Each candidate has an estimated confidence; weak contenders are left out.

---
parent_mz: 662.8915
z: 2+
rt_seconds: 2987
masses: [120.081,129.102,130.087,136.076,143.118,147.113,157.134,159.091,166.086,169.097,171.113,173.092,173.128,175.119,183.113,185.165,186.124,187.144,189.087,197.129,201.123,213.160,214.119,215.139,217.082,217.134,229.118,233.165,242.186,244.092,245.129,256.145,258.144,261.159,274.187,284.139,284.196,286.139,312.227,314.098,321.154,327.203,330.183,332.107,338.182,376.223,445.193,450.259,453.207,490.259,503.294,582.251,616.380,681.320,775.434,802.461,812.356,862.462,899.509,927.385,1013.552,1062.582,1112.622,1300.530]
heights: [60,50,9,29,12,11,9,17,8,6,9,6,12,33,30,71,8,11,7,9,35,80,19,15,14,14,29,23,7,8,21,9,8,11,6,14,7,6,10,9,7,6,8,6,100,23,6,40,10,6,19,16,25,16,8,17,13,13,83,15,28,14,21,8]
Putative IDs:
- LVVNPWLTQVR (prob. 0.99)
Modified residues: none | Elemental formula: C62H101N17O15 | Monoisotopic mass: 1323.7663 Da | Matched intensity: 36% | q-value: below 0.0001 | Protein: Low-density lipoprotein receptor-related protein 2 (Lrp2, A2ARV4) | Position in protein: 4311-4321 | Observed mass: 1323.768 Da | Specificity: one end was not made by the enzyme | Order not shown by the fragments: L1-V2, T8-Q9
Marked peaks:
- 159.091: immonium W
- 175.119: y1
- 185.165: a2
- 213.160: b2
- 274.187: y2
- 312.227: b3
- 450.259: y7++
- 503.294: y4
- 616.380: y5
- 802.461: y6
- 899.509: y7
- 1013.552: y8
- 1112.622: y9

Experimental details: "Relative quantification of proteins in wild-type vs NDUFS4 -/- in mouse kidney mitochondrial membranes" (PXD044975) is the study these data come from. Taxon: Mus musculus. Sample details: material: kidney mitochondrial membranes; genotype: Ndufs4 knockout (-/-); health: Leigh syndrome model; time: age 4-5 weeks. Proteins were digested with trypsin. Instrument: Q Exactive HF (fragmentation by HCD).